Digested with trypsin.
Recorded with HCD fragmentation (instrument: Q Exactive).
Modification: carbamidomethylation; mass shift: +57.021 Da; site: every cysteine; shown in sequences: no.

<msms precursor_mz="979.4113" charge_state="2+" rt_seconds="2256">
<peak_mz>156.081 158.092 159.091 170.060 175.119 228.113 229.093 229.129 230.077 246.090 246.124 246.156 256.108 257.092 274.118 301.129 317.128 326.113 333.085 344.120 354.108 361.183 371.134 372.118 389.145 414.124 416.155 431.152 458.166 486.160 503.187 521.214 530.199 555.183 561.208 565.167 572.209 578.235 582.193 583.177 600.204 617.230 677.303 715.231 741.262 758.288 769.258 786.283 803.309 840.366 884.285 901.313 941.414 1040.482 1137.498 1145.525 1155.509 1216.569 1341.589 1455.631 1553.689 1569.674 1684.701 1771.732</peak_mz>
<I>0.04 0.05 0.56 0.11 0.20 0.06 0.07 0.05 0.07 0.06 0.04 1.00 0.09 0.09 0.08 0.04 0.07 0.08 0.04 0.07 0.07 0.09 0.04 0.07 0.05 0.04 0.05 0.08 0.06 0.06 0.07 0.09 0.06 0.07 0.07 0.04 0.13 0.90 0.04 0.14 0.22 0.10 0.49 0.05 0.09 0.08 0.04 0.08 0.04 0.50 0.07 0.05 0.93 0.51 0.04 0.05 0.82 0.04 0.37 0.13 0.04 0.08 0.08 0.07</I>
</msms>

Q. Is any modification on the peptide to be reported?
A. No modifications to list.

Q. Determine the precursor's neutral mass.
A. 1956.808 Da, from (m/z − 1.00728) × 2.

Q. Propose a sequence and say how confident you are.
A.
1. WSDNNWDVTYVGCDAR [0.99]

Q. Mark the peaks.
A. 175.119 = y_1; 246.156 = y_2; 361.183 = y_3; 521.214 = y_4; 578.235 = y_5; 677.303 = y_6; 840.366 = y_7; 941.414 = y_8; 1040.482 = y_9; 1155.509 = y_10; 1341.589 = y_11; 1455.631 = y_12; 1569.674 = y_13; 1684.701 = y_14; 1771.732 = y_15; 274.118 = b_2; 389.145 = b_3; 503.187 = b_4; 617.230 = b_5; 803.309 = b_6; 158.092 = y_1-NH3; 229.129 = y_2-NH3; 561.208 = y_5-NH3; 1137.498 = y_10-H2O; 256.108 = b_2-H2O; 371.134 = b_3-H2O; 486.160 = b_4-NH3; 600.204 = b_5-NH3; 786.283 = b_6-NH3; 901.313 = b_7-NH3; 246.124 = a_2; 229.093 = internal-NN; 230.077 = internal-DN; 301.129 = internal-NW; 317.128 = internal-VGC; 333.085 = internal-GCD; 344.120 = internal-DNN; 416.155 = internal-NWD; 431.152 = internal-SDNN; 530.199 = internal-DNNW; 159.091 = immonium W

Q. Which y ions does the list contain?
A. y1, y2, y3, y4, y5, y6, y7, y8, y9, y10, y11, y12, y13, y14 and y15.

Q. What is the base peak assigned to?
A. Assignment for m/z 246.156: y_2, i.e. the last 2 residues (AR), charge 1+.

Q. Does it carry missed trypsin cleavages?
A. None were missed.

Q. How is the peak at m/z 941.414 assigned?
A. For m/z 941.414, the assignment is y_8: the last 8 residues (TYVGCDAR), charge 1+.